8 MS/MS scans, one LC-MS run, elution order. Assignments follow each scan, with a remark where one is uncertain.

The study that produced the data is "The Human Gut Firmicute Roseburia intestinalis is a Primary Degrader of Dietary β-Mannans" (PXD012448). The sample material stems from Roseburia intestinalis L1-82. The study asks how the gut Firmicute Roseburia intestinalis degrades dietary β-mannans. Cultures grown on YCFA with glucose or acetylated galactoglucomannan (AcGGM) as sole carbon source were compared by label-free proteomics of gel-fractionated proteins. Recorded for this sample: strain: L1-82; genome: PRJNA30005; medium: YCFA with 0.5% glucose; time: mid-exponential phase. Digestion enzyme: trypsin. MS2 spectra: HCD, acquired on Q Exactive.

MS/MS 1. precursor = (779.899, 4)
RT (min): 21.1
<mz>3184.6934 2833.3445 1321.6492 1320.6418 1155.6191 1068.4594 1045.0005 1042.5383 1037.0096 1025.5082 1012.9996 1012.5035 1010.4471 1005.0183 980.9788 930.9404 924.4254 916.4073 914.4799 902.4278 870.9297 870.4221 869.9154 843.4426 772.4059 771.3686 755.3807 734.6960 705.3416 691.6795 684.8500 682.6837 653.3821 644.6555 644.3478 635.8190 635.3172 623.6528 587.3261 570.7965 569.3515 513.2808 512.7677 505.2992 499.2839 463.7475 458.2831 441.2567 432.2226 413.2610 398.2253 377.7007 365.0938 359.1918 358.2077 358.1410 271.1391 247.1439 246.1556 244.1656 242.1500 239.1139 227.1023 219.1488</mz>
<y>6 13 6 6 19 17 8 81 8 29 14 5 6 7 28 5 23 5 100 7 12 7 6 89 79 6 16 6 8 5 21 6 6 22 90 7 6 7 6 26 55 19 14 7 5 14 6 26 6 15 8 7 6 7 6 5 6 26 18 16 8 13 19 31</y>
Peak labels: 246.1556 -> y2 +AR, 587.3261 -> y5 +QNV, 644.3478 -> y6 +G, 772.4059 -> y7 +Q, 843.4426 -> y8 +A, 914.4799 -> y9 +A, 1042.5383 -> y10 +Q, 1155.6191 -> y11 +I, 441.2567 -> b4, 569.3515 -> b5 +K, 398.2253 -> b7(2+) +PE, 463.7475 -> b8(2+) +M, 513.2808 -> b9(2+) +V, 570.7965 -> b10(2+) +D, 635.3172 -> b11(2+) +E, 684.8500 -> b12(2+) +V, 930.9404 -> b16(2+), 1037.0096 -> b18(2+) +VI, 691.6795 -> b18(3+), 755.3807 -> y7-NH3, 1025.5082 -> y10-NH3, 413.2610 -> a4, 227.1023 -> int PE, 242.1500 -> int IQ, 271.1391 -> int QAA, 358.1410 -> int PEM, 365.0938 -> int M(+15.99)GC(+57.02), 635.8190 -> b11(2+) iso1
Best hit: RANVKPEMVDEVKM(+15.99)GC(+57.02)VIQAAQGQNVAR as its M+2 isotope - 99%
Mods: oxidation on M14 and carbamidomethylation on C16 | Calculated monoisotopic mass: 3113.5532 Da

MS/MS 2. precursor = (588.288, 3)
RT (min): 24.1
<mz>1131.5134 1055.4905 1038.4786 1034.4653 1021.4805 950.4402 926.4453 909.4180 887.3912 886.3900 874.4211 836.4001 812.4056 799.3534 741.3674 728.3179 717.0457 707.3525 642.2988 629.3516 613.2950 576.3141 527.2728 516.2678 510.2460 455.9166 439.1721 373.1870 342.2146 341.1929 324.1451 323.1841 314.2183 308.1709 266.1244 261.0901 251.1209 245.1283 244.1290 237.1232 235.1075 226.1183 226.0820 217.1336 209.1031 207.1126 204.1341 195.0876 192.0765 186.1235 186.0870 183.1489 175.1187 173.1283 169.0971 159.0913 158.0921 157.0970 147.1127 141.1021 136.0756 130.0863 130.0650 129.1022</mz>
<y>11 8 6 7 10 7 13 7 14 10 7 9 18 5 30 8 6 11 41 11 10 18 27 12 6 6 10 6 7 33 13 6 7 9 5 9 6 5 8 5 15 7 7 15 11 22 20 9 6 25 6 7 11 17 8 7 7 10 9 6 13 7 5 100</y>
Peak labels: 147.1127 -> y1 +K, 204.1341 -> y2 +G, 341.1929 -> y3 +H, 527.2728 -> y4 +W, 642.2988 -> y5 +D, 741.3674 -> y6 +V, 812.4056 -> y7 +A, 926.4453 -> y8 +N, 1055.4905 -> y9 +E, 186.1235 -> b2 +GK, 342.2146 -> b4 +GV, 576.3141 -> b6 +SF, 707.3525 -> b7 +M, 836.4001 -> b8 +E, 950.4402 -> b9 +N, 1021.4805 -> b10 +A, 129.1022 -> y1-H2O, 130.0863 -> y1-NH3, 323.1841 -> y3-H2O, 510.2460 -> y4-NH3, 909.4180 -> y8-NH3, 169.0971 -> b2-NH3, 226.1183 -> b3-NH3, 314.2183 -> a4, 157.0970 -> int GV, 158.0921 -> int NA-CO, 186.0870 -> int NA, 195.0876 -> int HG, 207.1126 -> int SF-CO, 235.1075 -> int SF, 244.1290 -> int GVS, 261.0901 -> int ME, 324.1451 -> int WH, 439.1721 -> int DWH, 159.0913 -> imm W
Best hit: GKGVSFMENAVDWHGK as its M+1 isotope - 99%
Mods: none | Calculated monoisotopic mass: 1760.8304 Da | From protein: Transketolase 1 (tktA, C7GFA3)

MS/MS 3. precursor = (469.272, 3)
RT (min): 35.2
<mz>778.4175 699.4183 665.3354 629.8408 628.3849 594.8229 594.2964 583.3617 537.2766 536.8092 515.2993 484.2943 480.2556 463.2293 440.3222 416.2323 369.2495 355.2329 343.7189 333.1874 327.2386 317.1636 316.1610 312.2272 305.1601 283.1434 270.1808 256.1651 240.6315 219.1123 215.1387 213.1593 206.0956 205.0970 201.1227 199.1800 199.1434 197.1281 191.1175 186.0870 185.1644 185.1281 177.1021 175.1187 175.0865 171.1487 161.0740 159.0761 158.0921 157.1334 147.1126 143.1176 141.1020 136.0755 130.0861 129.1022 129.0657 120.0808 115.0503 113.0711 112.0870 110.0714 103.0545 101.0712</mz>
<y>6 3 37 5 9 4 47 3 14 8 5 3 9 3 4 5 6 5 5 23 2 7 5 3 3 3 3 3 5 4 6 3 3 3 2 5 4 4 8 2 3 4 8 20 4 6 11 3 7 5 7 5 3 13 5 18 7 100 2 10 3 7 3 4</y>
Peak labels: 175.1187 -> y1 +R, 333.1874 -> y3 +GT, 480.2556 -> y4 +F, 240.6315 -> y4(2+), 537.2766 -> y5 +G, 594.2964 -> y6 +G, 665.3354 -> y7 +A, 778.4175 -> y8 +L, 317.1636 -> b2 +(+57.02)-MK, 416.2323 -> b3 +V, 515.2993 -> b4 +V, 628.3849 -> b5 +I, 158.0921 -> y1-NH3, 316.1610 -> y3-NH3, 463.2293 -> y4-NH3, 536.8092 -> y11-NH3(2+), 161.0740 -> a1, 101.0712 -> int AG-CO, 115.0503 -> int GG, 129.0657 -> int AG, 157.1334 -> int LA-CO, 159.0761 -> int GT, 171.1487 -> int VV-CO, 177.1021 -> int GF-CO, 185.1281 -> int LA, 185.1644 -> int VI-CO, 186.0870 -> int AGG, 199.1434 -> int VV, 205.0970 -> int GF, 213.1593 -> int VI, 312.2272 -> int VVI, 327.2386 -> int KVV, 355.2329 -> int ILAG, 440.3222 -> int KVVI, 112.0870 -> imm R-NH3, 120.0808 -> imm F
Best hit: (+57.02)-MKVVILAGGFGTR - 45%; MK(+57.02)VVILAGGFGTR - 25%
The fragments leave the site open.

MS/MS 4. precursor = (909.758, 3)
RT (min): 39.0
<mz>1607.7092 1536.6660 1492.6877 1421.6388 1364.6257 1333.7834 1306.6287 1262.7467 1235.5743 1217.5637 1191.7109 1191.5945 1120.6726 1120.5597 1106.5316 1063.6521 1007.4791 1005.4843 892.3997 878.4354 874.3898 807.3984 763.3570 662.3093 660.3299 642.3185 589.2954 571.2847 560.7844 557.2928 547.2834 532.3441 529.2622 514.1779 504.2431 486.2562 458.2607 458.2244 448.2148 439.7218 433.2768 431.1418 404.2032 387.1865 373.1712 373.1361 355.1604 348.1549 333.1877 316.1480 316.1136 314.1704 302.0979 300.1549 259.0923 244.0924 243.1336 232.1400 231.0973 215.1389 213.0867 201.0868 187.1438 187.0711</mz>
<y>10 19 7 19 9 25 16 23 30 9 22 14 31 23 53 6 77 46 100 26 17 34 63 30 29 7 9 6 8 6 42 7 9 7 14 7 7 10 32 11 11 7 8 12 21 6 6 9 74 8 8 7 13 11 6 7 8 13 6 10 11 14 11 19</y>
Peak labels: 232.1400 -> y2 +GR, 333.1877 -> y3 +T, 448.2148 -> y4 +D, 547.2834 -> y5 +V, 662.3093 -> y6 +D, 763.3570 -> y7 +T, 892.3997 -> y8 +E, 1005.4843 -> y9 +I, 1106.5316 -> y10 +T, 1235.5743 -> y11 +E, 1364.6257 -> y12 +E, 1421.6388 -> y13 +G, 1536.6660 -> y14 +D, 1607.7092 -> y15 +A, 589.2954 -> b5, 660.3299 -> b6 +A, 807.3984 -> b7 +F, 404.2032 -> b7(2+), 878.4354 -> b8 +A, 439.7218 -> b8(2+), 1007.4791 -> b9 +E, 504.2431 -> b9(2+), 1120.5597 -> b10 +L, 560.7844 -> b10(2+), 1191.5945 -> b11 +A, 1306.6287 -> b12 +D, 1492.6877 -> b14 +GE, 874.3898 -> y8-H2O, 1217.5637 -> y11-H2O, 571.2847 -> b5-H2O, 642.3185 -> b6-H2O, 187.0711 -> int AD, 187.1438 -> int TI-CO, 201.0868 -> int AE, 213.0867 -> int ET-H2O, 215.1389 -> int TI, 231.0973 -> int ET, 243.1336 -> int EL, 244.0924 -> int ADG, 259.0923 -> int EE, 300.1549 -> int LAD, 302.0979 -> int DGE, 314.1704 -> int AEL, 316.1136 -> int GEE, 316.1480 -> int TDV, 348.1549 -> int FAE, 373.1361 -> int ADGE, 373.1712 -> int VDTG, 431.1418 -> int DGEE
Best hit: (+57.02)-KSTNTAFAELADGEETIETDVDTGR - 40%; K(+57.02)STNTAFAELADGEETIETDVDTGR - 30%
The fragments leave the site open.

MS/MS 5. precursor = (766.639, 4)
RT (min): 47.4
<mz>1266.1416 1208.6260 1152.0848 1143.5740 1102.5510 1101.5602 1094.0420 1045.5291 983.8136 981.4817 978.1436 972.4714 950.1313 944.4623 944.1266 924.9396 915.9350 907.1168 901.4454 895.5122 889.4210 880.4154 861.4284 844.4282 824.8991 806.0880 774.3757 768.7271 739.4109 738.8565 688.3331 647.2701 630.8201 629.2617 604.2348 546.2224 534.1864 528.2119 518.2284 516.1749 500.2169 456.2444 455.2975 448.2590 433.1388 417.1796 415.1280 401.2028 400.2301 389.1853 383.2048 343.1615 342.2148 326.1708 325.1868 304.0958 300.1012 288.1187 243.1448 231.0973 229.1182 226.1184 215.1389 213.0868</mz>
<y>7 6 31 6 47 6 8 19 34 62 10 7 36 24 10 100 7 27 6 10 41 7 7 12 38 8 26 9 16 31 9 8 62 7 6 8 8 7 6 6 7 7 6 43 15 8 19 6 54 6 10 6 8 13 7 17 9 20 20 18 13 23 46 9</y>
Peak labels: 400.2301 -> y3 +PQR, 739.4109 -> y6 +PLE, 895.5122 -> y7 +R, 448.2590 -> y7(2+), 630.8201 -> y10(2+) +YSD, 688.3331 -> y11(2+) +D, 738.8565 -> y12(2+) +T, 774.3757 -> y13(2+) +A, 824.8991 -> y14(2+) +T, 889.4210 -> y15(2+) +E, 924.9396 -> y16(2+) +A, 981.4817 -> y17(2+) +I, 1045.5291 -> y18(2+) +K, 1102.5510 -> y19(2+) +N, 1152.0848 -> y20(2+) +V, 1208.6260 -> y21(2+) +I, 806.0880 -> y21(3+), 1266.1416 -> y22(2+) +D, 907.1168 -> y24(3+) +GM, 950.1313 -> y25(3+) +E, 983.8136 -> y26(3+) +T, 215.1389 -> b2 +IT, 401.2028 -> b4 +EG, 647.2701 -> b6 +MD, 1101.5602 -> b10, 844.4282 -> b16(2+), 383.2048 -> y3-NH3, 880.4154 -> y15-H2O(2+), 915.9350 -> y16-H2O(2+), 972.4714 -> y17-H2O(2+), 1094.0420 -> y19-NH3(2+), 1143.5740 -> y20-NH3(2+), 326.1708 -> b3-H2O, 629.2617 -> b6-H2O, 213.0868 -> int TE-H2O, 226.1184 -> int PQ, 229.1182 -> int DI, 231.0973 -> int TE, 243.1448 -> int NK, 288.1187 -> int TEG, 304.0958 -> int GMD, 342.2148 -> int VNK, 417.1796 -> int GMDI, 433.1388 -> int EGMD, 455.2975 -> int IVNK
Best hit: ITEGMDIVNKIAETATDYSDRPLEPQR as its M+1 isotope - 99%
Mods: none | Calculated monoisotopic mass: 3061.5026 Da | From protein: Peptidyl-prolyl cis-trans isomerase (ppiB, C7G6M5)

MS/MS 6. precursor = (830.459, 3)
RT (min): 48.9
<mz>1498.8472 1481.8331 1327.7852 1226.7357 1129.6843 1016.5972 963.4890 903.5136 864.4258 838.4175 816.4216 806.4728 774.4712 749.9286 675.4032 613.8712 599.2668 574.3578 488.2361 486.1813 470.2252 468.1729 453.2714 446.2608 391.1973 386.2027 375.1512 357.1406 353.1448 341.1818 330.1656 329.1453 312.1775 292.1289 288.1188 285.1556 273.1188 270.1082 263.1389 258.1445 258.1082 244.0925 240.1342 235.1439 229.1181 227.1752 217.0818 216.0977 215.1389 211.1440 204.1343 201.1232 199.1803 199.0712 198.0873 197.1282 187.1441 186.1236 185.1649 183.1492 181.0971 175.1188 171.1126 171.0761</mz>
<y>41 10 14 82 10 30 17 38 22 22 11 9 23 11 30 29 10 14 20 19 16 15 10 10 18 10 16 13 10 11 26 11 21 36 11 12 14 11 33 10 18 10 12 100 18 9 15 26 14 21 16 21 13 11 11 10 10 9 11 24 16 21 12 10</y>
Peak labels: 204.1343 -> y1 +K(+57.02), 446.2608 -> y3 +LE, 574.3578 -> y4 +K, 675.4032 -> y5 +T, 774.4712 -> y6 +V, 903.5136 -> y7 +E, 1016.5972 -> y8 +L, 1129.6843 -> y9 +L, 1226.7357 -> y10 +P, 613.8712 -> y10(2+), 1327.7852 -> y11 +T, 1498.8472 -> y13 +GN, 749.9286 -> y13(2+), 806.4728 -> y14(2+) +I, 263.1389 -> b2 +VY, 391.1973 -> b3 +Q, 186.1236 -> y1-H2O, 1481.8331 -> y13-NH3, 235.1439 -> a2, 171.1126 -> int IG, 183.1492 -> int PL-CO, 198.0873 -> int QS-H2O, 199.0712 -> int TD-H2O, 199.1803 -> int LI-CO, 201.1232 -> int VT, 211.1440 -> int PL, 216.0977 -> int QS, 217.0818 -> int TD, 227.1752 -> int LI, 229.1181 -> int DL, 270.1082 -> int ATD-H2O, 273.1188 -> int GNT, 285.1556 -> int IGN, 288.1188 -> int ATD, 292.1289 -> int YQ, 330.1656 -> int TDL, 375.1512 -> int SATD, 386.2027 -> int IGNT, 453.2714 -> int PLLE
Best hit: VYQSATDLIGNTPLLEVTKLEK(+57.02) - 70%

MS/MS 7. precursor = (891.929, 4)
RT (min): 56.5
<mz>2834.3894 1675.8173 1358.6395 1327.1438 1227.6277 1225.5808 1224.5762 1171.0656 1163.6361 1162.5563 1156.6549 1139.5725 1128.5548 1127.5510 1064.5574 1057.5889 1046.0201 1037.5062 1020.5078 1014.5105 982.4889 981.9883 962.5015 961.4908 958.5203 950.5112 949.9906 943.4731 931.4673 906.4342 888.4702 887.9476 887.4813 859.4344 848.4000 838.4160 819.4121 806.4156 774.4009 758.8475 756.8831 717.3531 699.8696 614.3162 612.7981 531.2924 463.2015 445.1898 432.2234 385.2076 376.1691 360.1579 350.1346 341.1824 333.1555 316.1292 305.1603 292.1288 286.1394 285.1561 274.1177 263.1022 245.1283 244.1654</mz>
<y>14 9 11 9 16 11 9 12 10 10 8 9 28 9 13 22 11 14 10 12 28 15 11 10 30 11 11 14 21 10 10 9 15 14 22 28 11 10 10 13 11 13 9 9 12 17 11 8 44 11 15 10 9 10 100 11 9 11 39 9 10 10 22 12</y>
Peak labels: 943.4731 -> y8, 1014.5105 -> y9 +A, 1128.5548 -> y10 +N, 1227.6277 -> y11 +V, 614.3162 -> y11(2+), 756.8831 -> y14(2+) +DAV, 1675.8173 -> y15 +Y, 838.4160 -> y15(2+), 887.9476 -> y16(2+) +V, 931.4673 -> y17(2+) +S, 981.9883 -> y18(2+) +T, 1046.0201 -> y19(2+) +Q, 1127.5510 -> y20(2+) +Y, 1171.0656 -> y21(2+) +S, 1358.6395 -> y24(2+) +PFM, 333.1555 -> b3 +NAF, 432.2234 -> b4 +V, 531.2924 -> b5 +V, 717.3531 -> b7 +AD, 848.4000 -> b8 +M, 950.5112 -> y9-CH4SO, 1064.5574 -> y10-CH4SO, 806.4156 -> y15-CH4SO(2+), 949.9906 -> y18-CH4SO(2+), 1037.5062 -> y19-NH3(2+), 1162.5563 -> y21-NH3(2+), 316.1292 -> b3-NH3, 305.1603 -> a3, 245.1283 -> int PF, 285.1561 -> int VNA, 286.1394 -> int VAD, 292.1288 -> int YQ, 350.1346 -> int YDA, 376.1691 -> int MPF, 385.2076 -> int VVAD, 463.2015 -> int PFMS, 982.4889 -> y18(2+) iso1
Best hit: NAFVVADMPFMSYQTSVYDAVVNAGHLM(+15.99)KEGR as its M+1 isotope - 98%
Mods: oxidation on M28 | Calculated monoisotopic mass: 3562.6683 Da | From protein: 3-methyl-2-oxobutanoate hydroxymethyltransferase (panB, C7GCJ1)

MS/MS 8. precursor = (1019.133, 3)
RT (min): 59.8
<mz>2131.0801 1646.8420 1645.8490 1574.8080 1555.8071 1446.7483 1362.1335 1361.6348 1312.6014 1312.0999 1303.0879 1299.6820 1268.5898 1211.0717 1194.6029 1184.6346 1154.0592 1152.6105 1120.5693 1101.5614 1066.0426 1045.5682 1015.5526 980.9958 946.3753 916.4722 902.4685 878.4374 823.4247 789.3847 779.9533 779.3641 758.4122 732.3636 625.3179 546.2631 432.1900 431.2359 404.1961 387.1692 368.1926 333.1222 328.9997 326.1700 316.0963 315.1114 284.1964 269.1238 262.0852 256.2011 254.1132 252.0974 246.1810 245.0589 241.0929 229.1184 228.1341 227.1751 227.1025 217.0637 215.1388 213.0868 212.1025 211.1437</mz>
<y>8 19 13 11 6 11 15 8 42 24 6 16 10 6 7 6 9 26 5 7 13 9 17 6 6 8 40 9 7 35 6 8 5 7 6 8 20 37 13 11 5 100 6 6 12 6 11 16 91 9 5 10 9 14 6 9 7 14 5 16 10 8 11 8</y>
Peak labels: 431.2359 -> y3 +QQR, 546.2631 -> y4 +D, 732.3636 -> y6 +SV, 789.3847 -> y7 +G, 902.4685 -> y8 +L, 1015.5526 -> y9 +I, 1152.6105 -> y10 +H, 1299.6820 -> y11 +F, 1446.7483 -> y12 +F, 1574.8080 -> y13 +Q, 1645.8490 -> y14 +A, 823.4247 -> y14(2+), 916.4722 -> y16(2+) +SV, 980.9958 -> y17(2+) +E, 1211.0717 -> y21(2+), 1268.5898 -> y22(2+) +D, 1312.0999 -> y23(2+) +S, 1361.6348 -> y24(2+) +V, 262.0852 -> b2 +M(+15.99)N, 333.1222 -> b3 +A, 432.1900 -> b4 +V, 1303.0879 -> y23-H2O(2+), 245.0589 -> b2-NH3, 269.1238 -> b3-CH4SO, 315.1114 -> b3-H2O, 316.0963 -> b3-NH3, 368.1926 -> b4-CH4SO, 404.1961 -> a4, 227.1751 -> int IL, 284.1964 -> int ILG, 1312.6014 -> y23(2+) iso1, 1362.1335 -> y24(2+) iso1, 1646.8420 -> y14 iso1
Best hit: M(+15.99)NAVSDDSEEESVAQFFHILGSVDQQR as its M+1 isotope - 99%
Mods: oxidation on M1 | Calculated monoisotopic mass: 3053.3673 Da